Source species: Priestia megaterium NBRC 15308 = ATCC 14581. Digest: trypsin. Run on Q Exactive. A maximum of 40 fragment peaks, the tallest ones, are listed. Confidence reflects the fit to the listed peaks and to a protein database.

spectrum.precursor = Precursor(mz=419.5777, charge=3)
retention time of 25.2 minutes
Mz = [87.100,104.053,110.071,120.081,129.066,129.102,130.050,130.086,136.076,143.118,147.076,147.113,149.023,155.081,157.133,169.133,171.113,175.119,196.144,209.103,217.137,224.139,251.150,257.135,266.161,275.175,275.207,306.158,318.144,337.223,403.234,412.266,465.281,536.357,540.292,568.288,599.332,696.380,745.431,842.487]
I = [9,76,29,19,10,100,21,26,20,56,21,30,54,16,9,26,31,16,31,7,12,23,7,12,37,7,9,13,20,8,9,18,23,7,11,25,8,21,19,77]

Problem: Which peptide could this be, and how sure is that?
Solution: IGIMPGYIHKK (prob. 0.99)

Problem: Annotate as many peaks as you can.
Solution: 147.113 -> y1+; 275.207 -> y2+; 412.266 -> y3+; 745.431 -> y6+; 842.487 -> y7+; 171.113 -> b2+; 129.102 -> y1-H2O+; 130.086 -> y1-NH3+; 143.118 -> a2+; 155.081 -> int(PG); 251.150 -> int(IH); 266.161 -> int(HK); 318.144 -> int(PGY); 568.288 -> int(PGYIH); 696.380 -> int(PGYIHK); 104.053 -> imm M; 110.071 -> imm H; 136.076 -> imm Y

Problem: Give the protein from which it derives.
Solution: Succinate--CoA ligase [ADP-forming] subunit alpha (sucD, A0A0B6AQA9), residues 135 to 145.